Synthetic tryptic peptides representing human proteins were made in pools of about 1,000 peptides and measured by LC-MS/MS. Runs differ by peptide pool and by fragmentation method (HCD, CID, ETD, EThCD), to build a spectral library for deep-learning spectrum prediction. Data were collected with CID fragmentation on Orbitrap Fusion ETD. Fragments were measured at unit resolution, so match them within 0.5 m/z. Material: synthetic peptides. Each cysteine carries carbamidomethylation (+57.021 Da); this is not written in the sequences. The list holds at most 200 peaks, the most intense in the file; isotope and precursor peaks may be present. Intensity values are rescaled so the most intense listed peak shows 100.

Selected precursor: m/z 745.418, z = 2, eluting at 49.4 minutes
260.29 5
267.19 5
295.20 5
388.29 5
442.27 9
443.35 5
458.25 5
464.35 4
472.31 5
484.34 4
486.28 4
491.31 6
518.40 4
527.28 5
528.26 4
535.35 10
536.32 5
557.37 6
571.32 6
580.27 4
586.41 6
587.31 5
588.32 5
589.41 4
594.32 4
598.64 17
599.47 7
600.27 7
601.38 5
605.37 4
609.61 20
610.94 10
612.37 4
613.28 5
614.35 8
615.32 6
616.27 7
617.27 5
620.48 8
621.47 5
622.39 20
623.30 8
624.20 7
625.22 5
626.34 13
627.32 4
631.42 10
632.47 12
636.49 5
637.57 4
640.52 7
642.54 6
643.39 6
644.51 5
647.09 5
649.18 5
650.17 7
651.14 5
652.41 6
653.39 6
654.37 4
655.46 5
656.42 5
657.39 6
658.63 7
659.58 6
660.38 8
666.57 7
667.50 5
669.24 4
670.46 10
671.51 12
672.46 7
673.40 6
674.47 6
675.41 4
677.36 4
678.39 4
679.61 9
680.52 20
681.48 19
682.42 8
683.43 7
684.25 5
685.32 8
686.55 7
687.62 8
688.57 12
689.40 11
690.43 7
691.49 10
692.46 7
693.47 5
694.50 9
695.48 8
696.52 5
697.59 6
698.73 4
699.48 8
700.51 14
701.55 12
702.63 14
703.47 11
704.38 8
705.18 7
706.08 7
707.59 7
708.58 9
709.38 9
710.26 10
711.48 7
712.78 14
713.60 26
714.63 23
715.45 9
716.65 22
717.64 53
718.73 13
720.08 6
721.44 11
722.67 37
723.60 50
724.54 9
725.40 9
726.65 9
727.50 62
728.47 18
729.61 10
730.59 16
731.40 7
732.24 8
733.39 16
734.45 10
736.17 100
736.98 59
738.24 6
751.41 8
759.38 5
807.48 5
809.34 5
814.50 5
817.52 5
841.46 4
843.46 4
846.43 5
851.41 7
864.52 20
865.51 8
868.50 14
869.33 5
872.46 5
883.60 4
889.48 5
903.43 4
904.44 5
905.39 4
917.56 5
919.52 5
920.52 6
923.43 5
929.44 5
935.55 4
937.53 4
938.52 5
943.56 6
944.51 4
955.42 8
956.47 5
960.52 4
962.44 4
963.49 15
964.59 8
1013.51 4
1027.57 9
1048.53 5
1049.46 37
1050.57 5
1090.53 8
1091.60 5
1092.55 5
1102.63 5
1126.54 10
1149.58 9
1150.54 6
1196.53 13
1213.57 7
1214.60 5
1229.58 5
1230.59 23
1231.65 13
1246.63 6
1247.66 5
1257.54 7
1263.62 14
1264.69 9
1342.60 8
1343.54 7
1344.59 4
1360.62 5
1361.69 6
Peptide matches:
* ILNGEVLESFQKL - 0.99
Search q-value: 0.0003
Peptide ends: one end was not made by the enzyme
Stretches of unproven order: G4-E5, K12-L13
Marked peaks: 388.29 = y_3, 527.28 = b_5, 535.35 = y_4, 536.32 = y_4 isotope, 605.37 = y_5-NH3, 622.39 = y_5, 623.30 = y_5 isotope, 626.34 = b_6, 627.32 = b_6 isotope, 632.47 = y_11^2, 721.44 = b_7-H2O, 733.39 = y_6-H2O, 736.17 = precursor-H2O^2, 751.41 = y_6, 846.43 = y_7-H2O, 851.41 = b_8-NH3, 864.52 = y_7, 865.51 = y_7 isotope, 868.50 = b_8, 869.33 = b_8 isotope, 937.53 = b_9-H2O, 938.52 = b_9-NH3, 955.42 = b_9, 956.47 = b_9 isotope, 963.49 = y_8, 964.59 = y_8 isotope, 1102.63 = b_10, 1149.58 = y_10, 1150.54 = y_10 isotope, 1213.57 = b_11-NH3, 1214.60 = b_11-NH3 isotope, 1230.59 = b_11, 1231.65 = b_11 isotope, 1246.63 = y_11-NH3, 1247.66 = y_11-NH3 isotope, 1263.62 = y_11, 1264.69 = y_11 isotope